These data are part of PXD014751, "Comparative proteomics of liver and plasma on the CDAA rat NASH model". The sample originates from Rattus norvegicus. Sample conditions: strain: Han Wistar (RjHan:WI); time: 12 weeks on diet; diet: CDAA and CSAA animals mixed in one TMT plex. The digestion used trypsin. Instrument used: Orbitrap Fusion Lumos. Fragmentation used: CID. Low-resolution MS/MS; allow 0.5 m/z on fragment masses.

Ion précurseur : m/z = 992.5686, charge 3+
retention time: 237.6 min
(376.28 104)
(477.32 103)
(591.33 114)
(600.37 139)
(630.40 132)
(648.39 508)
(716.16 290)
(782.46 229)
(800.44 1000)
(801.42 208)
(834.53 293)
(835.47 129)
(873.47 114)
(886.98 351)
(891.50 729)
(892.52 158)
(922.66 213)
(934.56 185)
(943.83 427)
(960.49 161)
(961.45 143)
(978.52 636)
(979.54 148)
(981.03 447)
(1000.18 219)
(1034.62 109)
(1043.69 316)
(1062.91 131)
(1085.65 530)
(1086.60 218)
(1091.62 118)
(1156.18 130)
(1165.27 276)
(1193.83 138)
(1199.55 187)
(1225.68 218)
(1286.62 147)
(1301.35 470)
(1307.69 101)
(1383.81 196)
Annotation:
376.28,y1
477.32,y2
873.47,b6
1043.69,b8
1085.65,y9-NH3
1086.60,y9-NH3 13C
Sequence: [TMT6plex]-VSWIASIGIAVQQFGSPIGSALSTK[TMT6plex]
Estimated probability: 80%
Alternative assignments: none in contention
Observed mass: 2974.684 Da